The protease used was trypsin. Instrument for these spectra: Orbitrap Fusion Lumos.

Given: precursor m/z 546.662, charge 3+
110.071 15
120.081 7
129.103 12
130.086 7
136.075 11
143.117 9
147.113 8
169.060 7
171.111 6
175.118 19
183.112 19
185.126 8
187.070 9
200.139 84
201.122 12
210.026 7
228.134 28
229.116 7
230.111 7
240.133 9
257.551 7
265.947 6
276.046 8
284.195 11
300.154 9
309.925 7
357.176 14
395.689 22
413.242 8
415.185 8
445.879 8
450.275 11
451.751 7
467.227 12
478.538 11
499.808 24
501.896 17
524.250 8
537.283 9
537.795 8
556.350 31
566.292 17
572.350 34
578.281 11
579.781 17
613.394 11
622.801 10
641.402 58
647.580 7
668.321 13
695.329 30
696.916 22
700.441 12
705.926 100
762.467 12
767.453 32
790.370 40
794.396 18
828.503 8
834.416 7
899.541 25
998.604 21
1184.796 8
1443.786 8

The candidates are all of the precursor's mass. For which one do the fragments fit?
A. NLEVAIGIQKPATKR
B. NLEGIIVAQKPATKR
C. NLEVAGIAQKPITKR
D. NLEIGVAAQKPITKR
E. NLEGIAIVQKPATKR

Answer: B (NLEGIIVAQKPATKR). Series b and y, matched ions: 12 for A, 14 for B, 7 for C, 7 for D and 10 for E.

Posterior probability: 0.99
Fragment matches: 705.926 y13++ | 200.139 a2 | 641.402 y12++ | 572.350 y5 | 556.350 y10++ | 228.134 b2 | 899.541 y8 | 499.808 y9++ | 696.916 y13-H2O++ | 998.604 y9 | 175.118 y1 | 357.176 b3 | 762.467 y14++ | 700.441 y6 | 284.195 int. GII | 450.275 y8++ | 187.070 int. EG | 143.117 int. GI-CO | 300.154 int. LEG | 828.503 y7 | 413.242 int. LEGI | 169.060 int. EG-H2O | 171.111 int. GI